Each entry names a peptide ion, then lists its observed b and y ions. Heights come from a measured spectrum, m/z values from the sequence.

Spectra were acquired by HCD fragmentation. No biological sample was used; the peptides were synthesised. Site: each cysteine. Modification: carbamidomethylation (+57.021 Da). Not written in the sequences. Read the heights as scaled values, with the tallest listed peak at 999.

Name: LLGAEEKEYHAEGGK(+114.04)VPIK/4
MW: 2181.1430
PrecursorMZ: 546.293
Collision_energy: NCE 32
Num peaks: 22
147.113 150 y1
227.175 130 b2
260.197 30 y2
357.250 370 y3
456.318 50 y4
566.965 30 y14^3+
575.322 90 y10^2+
633.658 180 y16^3+
652.666 999 y17^3+
656.854 90 y11^2+
690.360 509 y18^3+
721.375 80 y12^2+
755.477 50 y6
785.423 160 y13^2+
812.499 210 y7
849.944 150 y14^2+
914.465 130 y15^2+
941.541 250 y8
949.984 60 y16^2+
978.495 70 y17^2+
1012.579 190 y9
1149.637 30 y10

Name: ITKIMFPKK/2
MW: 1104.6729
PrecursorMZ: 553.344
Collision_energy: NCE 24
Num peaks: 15
147.113 549 y1
215.139 290 b2
343.234 180 b3
372.261 260 y3
446.278 999 y7^2+
456.318 280 b4
496.802 659 y8^2+
519.329 210 y4
587.359 140 b5
650.369 669 y5
734.427 310 b6
763.453 839 y6
891.548 589 y7
959.575 270 b8
992.596 150 y8

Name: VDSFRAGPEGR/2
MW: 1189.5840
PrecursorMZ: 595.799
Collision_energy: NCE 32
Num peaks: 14
175.119 50 y1
215.103 40 b2
232.140 280 y2
302.135 20 b3
445.236 20 y8^2+
458.236 30 y4
488.752 999 y9^2+
515.257 70 y5
546.265 20 y10^2+
586.294 120 y6
605.304 40 b5
733.363 20 b7
959.458 180 b9
1016.480 30 b10

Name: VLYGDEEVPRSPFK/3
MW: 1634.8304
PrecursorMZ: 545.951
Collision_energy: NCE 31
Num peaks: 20
147.113 110 y1
213.160 320 b2
294.181 20 y2
366.214 20 y6^2+
391.234 30 y3
415.748 30 y7^2+
478.266 20 y4
480.269 30 y8^2+
544.790 110 y9^2+
602.304 100 y10^2+
630.815 390 y11^2+
634.367 20 y5
712.346 999 y12^2+
731.420 430 y6
768.888 150 y13^2+
830.488 80 y7
959.531 50 y8
1088.573 30 y9
1203.600 20 y10
1260.622 40 y11

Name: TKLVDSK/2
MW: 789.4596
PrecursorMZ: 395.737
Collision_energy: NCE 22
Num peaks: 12
147.113 80 y1
230.150 310 b2
234.145 799 y2
343.234 90 b3
345.213 120 y6^2+
349.172 100 y3
442.302 40 b4
448.240 190 y4
557.329 500 b5
561.324 999 y5
644.361 20 b6
689.419 30 y6

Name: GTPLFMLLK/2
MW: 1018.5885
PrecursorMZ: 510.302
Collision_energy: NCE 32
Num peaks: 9
147.113 150 y1
159.076 170 b2
260.197 110 y2
373.281 90 y3
431.267 999 y7^2+
504.321 100 y4
651.390 659 y5
764.474 350 y6
861.527 330 y7

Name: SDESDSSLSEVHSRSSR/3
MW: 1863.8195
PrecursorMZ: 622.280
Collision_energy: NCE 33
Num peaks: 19
175.119 40 y1
203.066 410 b2
332.109 140 b3
349.183 20 y3
365.191 30 y6^2+
414.725 70 y7^2+
419.141 20 b4
479.247 40 y8^2+
522.763 290 y9^2+
534.168 10 b5
579.305 230 y10^2+
592.316 60 y5
622.821 410 y11^2+
666.337 769 y12^2+
723.850 529 y13^2+
729.375 20 y6
767.366 999 y14^2+
831.888 500 y15^2+
889.401 80 y16^2+

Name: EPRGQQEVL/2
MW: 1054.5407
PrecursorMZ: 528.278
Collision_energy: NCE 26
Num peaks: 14
132.102 240 y1
231.170 350 y2
348.675 100 b6^2+
360.213 20 y3
383.204 20 b3
413.196 829 b7^2+
440.225 70 b4
462.730 400 b8^2+
463.756 10 y8^2+
488.271 10 y4
568.284 70 b5
696.342 250 b6
825.385 999 b7
924.453 240 b8

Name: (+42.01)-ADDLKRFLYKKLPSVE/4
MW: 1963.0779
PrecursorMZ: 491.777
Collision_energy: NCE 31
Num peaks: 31
148.060 999 y1
229.082 50 b2
247.129 90 y2
344.109 70 b3
371.198 30 b6^2+
431.214 50 y4
474.270 30 b11^3+
482.279 20 y8^2+
501.274 30 b8^2+
503.305 10 y12^3+
511.964 60 b12^3+
540.999 60 y13^3+
544.315 70 b13^3+
573.326 519 b14^3+
579.342 70 y14^3+
582.806 20 b9^2+
606.349 480 b15^3+
612.355 90 y10^2+
617.684 450 y15^3+
646.854 60 b10^2+
672.393 40 y6
690.406 10 y11^2+
710.901 90 b11^2+
741.389 10 b6
754.453 30 y12^2+
767.443 110 b12^2+
800.488 10 y7
815.969 20 b13^2+
859.485 40 b14^2+
1001.541 20 b8
1164.605 10 b9

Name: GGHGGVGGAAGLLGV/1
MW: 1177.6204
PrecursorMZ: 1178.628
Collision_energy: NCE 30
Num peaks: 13
252.109 170 b3
366.152 200 b5
465.220 589 b6
522.242 250 b7
579.263 260 b8
650.300 589 b9
721.338 679 b10
778.359 370 b11
891.443 999 b12
927.526 90 y12
1004.527 839 b13
1061.549 220 b14
1064.585 270 y13

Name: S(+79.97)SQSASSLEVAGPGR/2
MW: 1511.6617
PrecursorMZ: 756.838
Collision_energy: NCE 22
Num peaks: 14
329.193 220 y3
383.096 170 b3
386.215 929 y4
443.243 100 y9^2+
457.252 689 y5
470.128 100 b4
556.320 380 y6
685.363 410 y7
798.447 320 y8
885.479 440 y9
957.356 140 b9
972.511 999 y10
1043.548 260 y11
1130.580 629 y12

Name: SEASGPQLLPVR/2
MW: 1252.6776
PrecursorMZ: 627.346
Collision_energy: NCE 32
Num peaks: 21
175.119 120 y1
217.082 839 b2
274.187 20 y2
288.119 250 b3
371.240 999 y3
375.151 50 b4
411.763 420 y7^2+
432.173 30 b5
440.274 70 y8^2+
483.790 30 y9^2+
484.324 460 y4
519.309 20 y10^2+
597.408 290 y5
657.284 20 b7
725.467 90 y6
770.368 30 b8
822.520 480 y7
879.541 490 y8
883.452 10 b9
966.573 420 y9
1037.610 300 y10

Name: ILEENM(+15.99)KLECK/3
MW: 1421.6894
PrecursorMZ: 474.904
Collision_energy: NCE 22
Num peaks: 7
227.175 150 b2
307.143 30 y2
469.725 20 y7^2+
534.247 70 y8^2+
549.270 20 y4
598.768 999 y9^2+
655.310 669 y10^2+